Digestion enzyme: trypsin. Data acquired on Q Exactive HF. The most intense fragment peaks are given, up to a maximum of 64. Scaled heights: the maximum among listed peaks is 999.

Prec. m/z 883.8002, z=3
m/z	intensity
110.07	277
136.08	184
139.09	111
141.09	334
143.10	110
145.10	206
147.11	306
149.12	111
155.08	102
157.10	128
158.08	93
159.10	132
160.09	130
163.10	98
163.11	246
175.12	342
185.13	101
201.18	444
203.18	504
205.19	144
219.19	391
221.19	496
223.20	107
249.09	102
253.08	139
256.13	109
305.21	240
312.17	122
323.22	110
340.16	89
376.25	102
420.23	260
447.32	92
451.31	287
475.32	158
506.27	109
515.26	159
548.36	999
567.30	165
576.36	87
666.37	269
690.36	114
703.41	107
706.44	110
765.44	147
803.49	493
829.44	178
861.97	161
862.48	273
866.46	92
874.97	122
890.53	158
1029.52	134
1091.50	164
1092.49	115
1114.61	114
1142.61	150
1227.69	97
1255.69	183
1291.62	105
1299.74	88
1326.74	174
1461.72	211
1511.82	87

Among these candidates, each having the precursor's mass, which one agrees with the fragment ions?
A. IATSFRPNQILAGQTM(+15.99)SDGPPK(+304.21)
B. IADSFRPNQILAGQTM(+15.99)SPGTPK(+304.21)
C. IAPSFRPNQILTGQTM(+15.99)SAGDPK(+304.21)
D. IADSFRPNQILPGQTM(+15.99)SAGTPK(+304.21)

IADSFRPNQILAGQTM(+15.99)SPGTPK(+304.21), option B.

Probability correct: 99%
Interpreted peaks: 185.13 b2 | 256.13 internal PGT | 340.16 internal PNQ | 451.31 y1 | 515.26 b9(2+) | 548.36 y2 | 690.36 b6 | 706.44 y4 | 803.49 y5 | 862.48 parent-CH4SO(3+) | 866.46 y14-NH3(2+) | 874.97 y14(2+) | 890.53 y6 | 1029.52 b9 | 1114.61 a10 | 1142.61 b10 | 1227.69 a11 | 1255.69 b11 | 1326.74 b12 | 1511.82 b14